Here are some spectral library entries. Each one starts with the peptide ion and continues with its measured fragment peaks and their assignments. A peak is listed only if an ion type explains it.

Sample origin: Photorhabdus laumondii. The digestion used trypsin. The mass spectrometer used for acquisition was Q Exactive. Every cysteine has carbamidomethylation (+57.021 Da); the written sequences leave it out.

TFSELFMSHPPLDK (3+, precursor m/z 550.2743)
120.081 31 imm F
129.103 7 y(1)-H2O
130.087 6 y(1)-NH3
147.113 8 y(1)
189.087 10 internal SE-CO
215.139 3 internal EL-CO
217.082 29 internal SE
221.129 100 a(2)
225.099 1 internal SH
233.165 5 internal LF-CO
243.134 2 internal EL
249.124 13 b(2)
261.159 3 internal LF
262.139 6 y(2)
285.169 1 y(5) 2+
312.156 2 internal SEL-H2O
318.147 1 b(3)-H2O
330.166 15 internal SEL
346.139 2 internal FSE-H2O
364.151 2 internal FSE
423.224 6 internal PPLD
462.734 3 y(8) 2+
472.277 8 y(4)
477.235 4 internal FSEL
503.206 1 internal FMSH
536.269 8 y(9) 2+
569.330 53 y(5)
592.811 8 y(10) 2+
648.327 3 y(11)-H2O 2+
657.333 2 y(11) 2+
688.377 2 y(6)-H2O
700.848 10 y(12) 2+
706.391 5 y(6)
793.420 11 y(7)
924.462 16 y(8)
1071.531 14 y(9)
1184.614 5 y(10)
Confidence in the match: 99%

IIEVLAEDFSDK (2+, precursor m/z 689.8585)
102.056 2 imm E
120.081 4 imm F
129.103 7 y(1)-H2O
130.087 3 y(1)-NH3
147.113 7 y(1)
157.134 2 internal LA-CO
185.129 3 internal LA
185.165 3 internal VL-CO
199.181 100 a(2)
201.123 9 internal EV-CO
213.160 3 internal VL
215.139 4 internal IE-CO
227.176 54 b(2)
229.119 8 internal EV
243.134 12 internal IE
262.140 5 y(2)
316.114 2 internal AED
324.193 4 internal IEV-H2O
328.223 2 a(3)
342.203 13 internal IEV
349.172 11 y(3)
356.218 39 b(3)
413.243 3 internal EVLA
427.296 4 a(4)
429.198 3 internal LAED
455.287 14 b(4)
496.240 16 y(4)
611.267 14 y(5)
722.297 2 y(6)-H2O
740.310 17 y(6)
811.347 49 y(7)
906.426 2 y(8)-H2O
924.432 47 y(8)
1023.500 26 y(9)
1134.532 9 y(10)-H2O
1152.543 58 y(10)
1265.627 6 y(11)
Confidence in the match: 99%